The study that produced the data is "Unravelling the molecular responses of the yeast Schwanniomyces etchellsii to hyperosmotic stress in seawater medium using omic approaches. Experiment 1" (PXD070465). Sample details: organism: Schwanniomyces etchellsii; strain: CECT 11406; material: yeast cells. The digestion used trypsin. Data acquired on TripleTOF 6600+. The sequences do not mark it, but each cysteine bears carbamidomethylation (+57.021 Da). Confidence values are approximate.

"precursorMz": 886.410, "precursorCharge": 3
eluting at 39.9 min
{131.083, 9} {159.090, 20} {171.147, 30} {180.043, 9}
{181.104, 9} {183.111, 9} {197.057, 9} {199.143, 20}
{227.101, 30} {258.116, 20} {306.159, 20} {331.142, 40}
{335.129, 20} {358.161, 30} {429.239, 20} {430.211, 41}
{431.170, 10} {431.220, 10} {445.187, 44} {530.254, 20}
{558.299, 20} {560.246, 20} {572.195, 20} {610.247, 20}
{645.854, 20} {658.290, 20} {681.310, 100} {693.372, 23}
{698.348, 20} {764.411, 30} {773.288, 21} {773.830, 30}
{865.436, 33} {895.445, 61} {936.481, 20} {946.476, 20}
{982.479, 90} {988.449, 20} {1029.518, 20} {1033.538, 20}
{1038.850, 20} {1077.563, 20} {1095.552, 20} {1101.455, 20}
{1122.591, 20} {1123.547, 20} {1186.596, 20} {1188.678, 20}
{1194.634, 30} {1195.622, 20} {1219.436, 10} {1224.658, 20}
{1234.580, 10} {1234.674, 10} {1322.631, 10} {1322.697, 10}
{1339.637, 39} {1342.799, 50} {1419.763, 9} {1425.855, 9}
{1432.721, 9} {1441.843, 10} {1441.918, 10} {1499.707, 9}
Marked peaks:
| m/z | ion |
|---|---|
| 306.159 | y2 +MR |
| 681.310 | y5 +FNN |
| 895.445 | y7 +TL |
| 982.479 | y8 +S |
| 1095.552 | y9 +L |
| 1339.637 | y11 +DE |
| 199.143 | b2 +VV |
| 530.254 | b5 +ESD |
| 1077.563 | y9-H2O |
| 1101.455 | b11-NH3 |
| 171.147 | a2 |
| 358.161 | internal LDE |
ID: VVESDQNSGAMSLDELSTLFNNMR
Confidence: probable, 90%
Monoisotopic mass: 2656.2109 Da
Backbone bonds with an ion: 8 of 23